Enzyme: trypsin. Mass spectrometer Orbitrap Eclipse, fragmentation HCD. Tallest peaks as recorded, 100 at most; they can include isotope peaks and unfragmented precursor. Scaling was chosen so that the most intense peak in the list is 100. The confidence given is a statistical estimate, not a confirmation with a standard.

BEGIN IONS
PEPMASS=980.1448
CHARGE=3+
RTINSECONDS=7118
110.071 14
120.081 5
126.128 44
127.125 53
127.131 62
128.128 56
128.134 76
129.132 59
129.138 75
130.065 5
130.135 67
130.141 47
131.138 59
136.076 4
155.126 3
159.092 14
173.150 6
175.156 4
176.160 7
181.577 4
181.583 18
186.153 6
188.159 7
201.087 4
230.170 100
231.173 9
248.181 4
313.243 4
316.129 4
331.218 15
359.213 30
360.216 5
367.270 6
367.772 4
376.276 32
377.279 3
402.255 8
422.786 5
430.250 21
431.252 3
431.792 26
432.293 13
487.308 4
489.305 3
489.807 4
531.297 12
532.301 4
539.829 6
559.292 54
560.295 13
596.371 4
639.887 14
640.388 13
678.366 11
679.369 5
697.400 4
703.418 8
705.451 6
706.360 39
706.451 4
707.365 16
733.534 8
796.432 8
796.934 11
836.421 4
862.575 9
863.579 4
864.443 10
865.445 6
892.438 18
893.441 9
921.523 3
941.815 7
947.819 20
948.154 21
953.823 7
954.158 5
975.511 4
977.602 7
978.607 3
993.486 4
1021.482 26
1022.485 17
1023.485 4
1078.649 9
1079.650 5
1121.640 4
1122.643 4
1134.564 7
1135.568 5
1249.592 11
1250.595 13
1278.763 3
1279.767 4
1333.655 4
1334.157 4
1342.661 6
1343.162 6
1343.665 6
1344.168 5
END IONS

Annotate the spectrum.
  120.081 Imm-F
  126.128 reporter ion
  127.125 reporter ion
  127.131 reporter ion
  128.128 reporter ion
  128.134 reporter ion
  129.132 reporter ion
  129.138 reporter ion
  130.135 reporter ion
  130.141 reporter ion
  131.138 reporter ion
  159.092 Imm-W
  201.087 AE internal
  230.170 intact tag
  231.173 intact tag iso1
  316.129 WE internal
  331.218 a1
  359.213 b1
  360.216 b1 iso1
  367.270 y2^2
  367.772 y2^2 iso1
  376.276 y1
  377.279 y1 iso1
  402.255 a2
  422.786 y3-H2O^2
  430.250 b2
  431.252 b2 iso1
  431.792 y3^2
  432.293 y3^2 iso1
  487.308 EK(tmt) internal
  489.305 y4^2
  489.807 y4^2 iso1
  531.297 a3
  532.301 a3 iso1
  539.829 y5^2
  559.292 b3
  560.295 b3 iso1
  596.371 y6^2
  639.887 y7^2
  640.388 y7^2 iso1
  678.366 a4
  679.369 a4 iso1
  697.400 y8^2
  706.360 b4
  707.365 b4 iso1
  733.534 y2
  796.432 y10-H3PO4^2
  796.934 y10-H3PO4^2 iso1
  836.421 y10-H2O^2
  862.575 y3
  863.579 y3 iso1
  864.443 a5
  865.445 a5 iso1
  892.438 b5
  893.441 b5 iso1
  977.602 y4
  978.607 y4 iso1
  993.486 a6
  1021.482 b6
  1022.485 b6 iso1
  1023.485 b6 iso2
  1078.649 y5
  1079.650 y5 iso1
  1134.564 b7
  1135.568 b7 iso1
  1249.592 b8
  1250.595 b8 iso1
  1278.763 y7
  1279.767 y7 iso1

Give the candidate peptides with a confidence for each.
* (tmt)-EAEFWELDES(ph)DSLTDEK(tmt)K(tmt), 98%

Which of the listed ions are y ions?
y1, y2, y3, y4, y5, y6, y7 and y8.

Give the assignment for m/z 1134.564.
The signal at m/z 1134.564 is annotated b7: the first 7 residues (EAEFWEL), charge 1+.

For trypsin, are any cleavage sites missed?
1, on the C-terminal side of K17.

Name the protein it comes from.
Uncharacterized protein PFD1115c (PFD1115c, Q8IFN0), residues 1424 to 1441.